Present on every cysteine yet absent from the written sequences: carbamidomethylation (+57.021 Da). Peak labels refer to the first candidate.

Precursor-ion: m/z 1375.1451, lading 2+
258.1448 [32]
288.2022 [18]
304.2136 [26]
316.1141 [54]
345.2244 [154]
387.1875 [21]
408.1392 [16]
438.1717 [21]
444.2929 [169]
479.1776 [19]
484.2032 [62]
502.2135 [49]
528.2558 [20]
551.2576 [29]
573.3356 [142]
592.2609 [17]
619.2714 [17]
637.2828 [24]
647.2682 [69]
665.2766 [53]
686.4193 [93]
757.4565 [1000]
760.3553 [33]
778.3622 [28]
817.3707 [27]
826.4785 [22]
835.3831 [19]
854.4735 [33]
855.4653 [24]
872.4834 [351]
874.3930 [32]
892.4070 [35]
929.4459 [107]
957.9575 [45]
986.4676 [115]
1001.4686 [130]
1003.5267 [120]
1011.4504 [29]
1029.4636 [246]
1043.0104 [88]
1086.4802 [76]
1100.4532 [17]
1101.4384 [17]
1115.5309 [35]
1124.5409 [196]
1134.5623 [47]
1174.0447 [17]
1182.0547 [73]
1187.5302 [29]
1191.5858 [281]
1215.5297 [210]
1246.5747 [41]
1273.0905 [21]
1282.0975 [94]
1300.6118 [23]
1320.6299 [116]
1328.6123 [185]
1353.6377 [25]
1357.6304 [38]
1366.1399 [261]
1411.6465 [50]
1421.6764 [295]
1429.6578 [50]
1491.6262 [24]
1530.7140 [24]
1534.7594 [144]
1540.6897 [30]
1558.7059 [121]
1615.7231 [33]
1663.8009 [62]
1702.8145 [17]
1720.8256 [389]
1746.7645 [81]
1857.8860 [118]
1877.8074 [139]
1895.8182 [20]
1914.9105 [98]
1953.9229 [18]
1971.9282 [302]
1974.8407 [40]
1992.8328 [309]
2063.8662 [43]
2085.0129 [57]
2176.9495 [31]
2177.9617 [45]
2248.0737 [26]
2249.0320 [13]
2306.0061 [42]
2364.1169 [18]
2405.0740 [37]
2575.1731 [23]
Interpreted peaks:
- 288.2022: y2+ +IR
- 345.2244: y3+ +G
- 444.2929: y4+ +V
- 573.3356: y5+ +E
- 686.4193: y6+ +I
- 757.4565: y7+ +A
- 872.4834: y8+ +N(deam)
- 1003.5267: y9+ +M
- 1134.5623: y10+ +M
- 1191.5858: y11+ +G
- 1320.6299: y12+ +E
- 1421.6764: y13+ +T
- 1534.7594: y14+ +I
- 1663.8009: y15+ +E
- 1720.8256: y16+ +G
- 1857.8860: y17+ +H
- 929.4459: y17++
- 1914.9105: y18+ +G
- 957.9575: y18++
- 1971.9282: y19+ +G
- 986.4676: y19++
- 2085.0129: y20+ +L
- 1043.0104: y20++
- 2248.0737: y21+ +Y
- 1124.5409: y21++
- 1182.0547: y22++ +D
- 1246.5747: y23++ +E
- 1282.0975: y24++ +A
- 258.1448: b3+ +SVA
- 387.1875: b4+ +E
- 502.2135: b5+ +D
- 665.2766: b6+ +Y
- 778.3622: b7+ +L
- 835.3831: b8+ +G
- 892.4070: b9+ +G
- 1029.4636: b10+ +H
- 1086.4802: b11+ +G
- 1215.5297: b12+ +E
- 1328.6123: b13+ +I
- 1429.6578: b14+ +T
- 1558.7059: b15+ +E
- 1615.7231: b16+ +G
- 1746.7645: b17+ +M
- 1877.8074: b18+ +M
- 1992.8328: b19+ +N(deam)
- 2063.8662: b20+ +A
- 2176.9495: b21+ +I
- 2306.0061: b22+ +E
- 2405.0740: b23+ +V
- 2575.1731: b25+ +GI
- 854.4735: y8-H2O+
- 855.4653: y8-NH3+
- 1702.8145: y16-H2O+
- 1953.9229: y19-H2O+
- 1115.5309: y21-H2O++
- 1273.0905: y24-H2O++
- 484.2032: b5-H2O+
- 647.2682: b6-H2O+
- 760.3553: b7-H2O+
- 817.3707: b8-H2O+
- 874.3930: b9-H2O+
- 1011.4504: b10-H2O+
- 1411.6465: b14-H2O+
- 1540.6897: b15-H2O+
- 637.2828: a6+
- 1001.4686: a10+
- 1187.5302: a12+
- 1300.6118: a13+
- 1530.7140: a15+
- 1366.1399: p-H2O++
- 316.1141: internal AED
- 408.1392: internal EDY
- 479.1776: internal AEDY
- 2177.9617: b21+ isotope
Leading candidate: SVAEDYLGGHGEITEGMMN(deam)AIEVGIR (0.99)
Modified residues: deamidation on N19
Mass error: +0.8 ppm
Intensity explained: 95%
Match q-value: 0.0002
From protein: NAD-reducing hydrogenase HoxS subunit beta (hoxH, P22320)
Measured neutral mass: 2748.276 Da

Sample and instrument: Sample species: Cupriavidus necator H16. The sample was digested using trypsin. MS/MS on Q Exactive HF, fragmentation by HCD.